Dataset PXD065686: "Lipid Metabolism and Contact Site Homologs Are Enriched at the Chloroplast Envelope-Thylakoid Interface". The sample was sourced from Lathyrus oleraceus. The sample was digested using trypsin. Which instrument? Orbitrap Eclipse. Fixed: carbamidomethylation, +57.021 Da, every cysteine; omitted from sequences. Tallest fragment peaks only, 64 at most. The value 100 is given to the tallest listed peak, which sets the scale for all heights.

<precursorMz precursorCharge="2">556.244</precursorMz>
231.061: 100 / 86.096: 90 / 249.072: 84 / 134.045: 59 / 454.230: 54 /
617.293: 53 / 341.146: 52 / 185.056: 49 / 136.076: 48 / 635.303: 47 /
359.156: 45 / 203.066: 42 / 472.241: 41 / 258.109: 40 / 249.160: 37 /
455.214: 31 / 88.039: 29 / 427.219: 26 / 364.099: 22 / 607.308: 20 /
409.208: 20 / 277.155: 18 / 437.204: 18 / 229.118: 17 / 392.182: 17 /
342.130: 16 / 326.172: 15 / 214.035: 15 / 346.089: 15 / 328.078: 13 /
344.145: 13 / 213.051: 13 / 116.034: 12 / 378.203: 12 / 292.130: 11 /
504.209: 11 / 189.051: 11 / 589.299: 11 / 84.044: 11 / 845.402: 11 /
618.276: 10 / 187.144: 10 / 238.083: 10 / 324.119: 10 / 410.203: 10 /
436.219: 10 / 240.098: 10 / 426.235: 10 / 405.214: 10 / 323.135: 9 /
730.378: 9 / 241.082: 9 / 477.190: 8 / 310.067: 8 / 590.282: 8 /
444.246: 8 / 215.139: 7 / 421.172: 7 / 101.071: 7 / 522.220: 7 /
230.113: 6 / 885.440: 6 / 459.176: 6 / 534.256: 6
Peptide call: QETIYIDDD, 99%
Share of listed intensity explained: 74%
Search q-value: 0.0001
Species: Pisum sativum
Order not fixed by the main ion series: Q1-E2
Matched peaks:
- imm. E-H2O, 84.044
- imm. L/I, 86.096
- imm. D, 88.039
- a1, 101.071
- y1-H2O, 116.034
- y1, 134.045
- imm. Y, 136.076
- TI-CO internal, 187.144
- TI internal, 215.139
- ID internal, 229.118
- a2, 230.113
- y2-H2O, 231.061
- b2-H2O, 240.098
- b2-NH3, 241.082
- y2, 249.072
- IY-CO internal, 249.160
- b2, 258.109
- IY internal, 277.155
- b3-H2O, 341.146
- b3-NH3, 342.130
- IDD internal, 344.145
- y3-H2O, 346.089
- b3, 359.156
- y3, 364.099
- TIY internal, 378.203
- YID internal, 392.182
- a4, 444.246
- b4-H2O, 454.230
- b4-NH3, 455.214
- y4-H2O, 459.176
- b4, 472.241
- a5, 607.308
- b5-H2O, 617.293
- b5-NH3, 618.276
- b5, 635.303
- b6-H2O, 730.378
- b7-H2O, 845.402